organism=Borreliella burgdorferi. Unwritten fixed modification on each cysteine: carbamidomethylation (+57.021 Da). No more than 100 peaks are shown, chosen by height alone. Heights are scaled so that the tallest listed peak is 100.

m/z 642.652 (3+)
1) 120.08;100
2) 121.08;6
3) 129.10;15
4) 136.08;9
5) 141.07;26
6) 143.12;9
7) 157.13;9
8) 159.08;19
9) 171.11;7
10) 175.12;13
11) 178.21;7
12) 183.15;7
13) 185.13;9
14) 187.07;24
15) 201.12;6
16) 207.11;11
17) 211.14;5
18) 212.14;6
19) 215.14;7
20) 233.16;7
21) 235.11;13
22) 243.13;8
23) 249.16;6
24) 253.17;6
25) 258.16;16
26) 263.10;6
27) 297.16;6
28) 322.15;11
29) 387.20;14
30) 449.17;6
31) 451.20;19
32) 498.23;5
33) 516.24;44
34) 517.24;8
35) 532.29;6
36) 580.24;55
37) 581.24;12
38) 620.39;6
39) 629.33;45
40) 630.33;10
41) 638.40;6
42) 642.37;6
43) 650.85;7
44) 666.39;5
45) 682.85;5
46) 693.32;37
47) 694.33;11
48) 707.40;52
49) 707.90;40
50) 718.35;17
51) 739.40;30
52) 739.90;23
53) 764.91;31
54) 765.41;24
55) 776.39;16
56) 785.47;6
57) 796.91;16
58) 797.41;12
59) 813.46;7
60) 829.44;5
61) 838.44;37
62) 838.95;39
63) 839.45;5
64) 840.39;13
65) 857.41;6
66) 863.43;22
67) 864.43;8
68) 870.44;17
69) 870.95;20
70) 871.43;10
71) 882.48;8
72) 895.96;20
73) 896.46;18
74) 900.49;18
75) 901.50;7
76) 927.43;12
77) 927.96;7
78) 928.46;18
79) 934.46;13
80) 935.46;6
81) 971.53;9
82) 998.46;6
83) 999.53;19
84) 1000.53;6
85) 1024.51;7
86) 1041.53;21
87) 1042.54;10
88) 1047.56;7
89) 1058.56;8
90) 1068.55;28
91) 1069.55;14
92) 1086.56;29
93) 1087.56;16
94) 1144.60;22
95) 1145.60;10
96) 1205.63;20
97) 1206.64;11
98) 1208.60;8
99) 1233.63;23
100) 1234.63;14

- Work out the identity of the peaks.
  175.12 y1 +R; 322.15 y2 +M[Oxidation]; 451.20 y3 +E; 580.24 y4 +E; 693.32 y5 +L; 840.39 y6 +F; 927.43 y7 +S; 998.46 y8 +A; 1208.60 y10 +PI; 682.85 y11(2+) +R; 739.40 y12(2+) +L; 796.91 y13(2+) +D; 870.44 y14(2+) +F; 927.96 y15(2+) +D; 187.07 b2 +AD; 449.17 b4 +FD; 718.35 b6 +LR; 999.53 b9 +PIA; 1086.56 b10 +S; 1233.63 b11 +F; 258.16 y2-CH4SO; 387.20 y3-CH4SO; 516.24 y4-CH4SO; 629.33 y5-CH4SO; 776.39 y6-CH4SO; 863.43 y7-CH4SO; 934.46 y8-CH4SO; 1047.56 y9-CH4SO; 1144.60 y10-CH4SO; 650.85 y11-CH4SO(2+); 707.40 y12-CH4SO(2+); 764.91 y13-CH4SO(2+); 838.44 y14-CH4SO(2+); 895.96 y15-CH4SO(2+); 1068.55 b10-H2O; 159.08 a2; 971.53 a9; 1058.56 a10; 1205.63 a11; 157.13 internal-IA-CO; 183.15 internal-PI-CO; 185.13 internal-IA; 207.11 internal-SF-CO; 211.14 internal-PI; 215.14 internal-LE-CO; 235.11 internal-SF; 243.13 internal-LE; 263.10 internal-DF; 532.29 internal-FDLR; 120.08 immonium F; 121.08 immonium F M+1; 517.24 y4-CH4SO M+1; 581.24 y4 M+1; 630.33 y5-CH4SO M+1; 694.33 y5 M+1; 707.90 y12-CH4SO(2+) M+1; 739.90 y12(2+) M+1; 765.41 y13-CH4SO(2+) M+1; 797.41 y13(2+) M+1; 838.95 y14-CH4SO(2+) M+1; 839.45 y14-CH4SO(2+) M+2; 864.43 y7-CH4SO M+1; 870.95 y14(2+) M+1; 871.43 y14(2+) M+2; 896.46 y15-CH4SO(2+) M+1; 935.46 y8-CH4SO M+1; 1000.53 b9 M+1; 1069.55 b10-H2O M+1; 1087.56 b10 M+1; 1145.60 y10-CH4SO M+1; 1206.64 a11 M+1; 1234.63 b11 M+1

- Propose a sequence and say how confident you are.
  ADFDLRPIASFLEEM[Oxidation]R [99%]

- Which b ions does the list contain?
  b2, b4, b6, b9, b10 and b11.

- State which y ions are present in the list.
  y1, y2, y3, y4, y5, y6, y7, y8, y10, y11, y12, y13, y14 and y15.

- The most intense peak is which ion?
  Ion immonium F is the peak at m/z 120.08: the immonium ion of phenylalanine.

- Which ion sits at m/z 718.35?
  Peak m/z 718.35 -> b6: the first 6 residues (ADFDLR), charge 1+.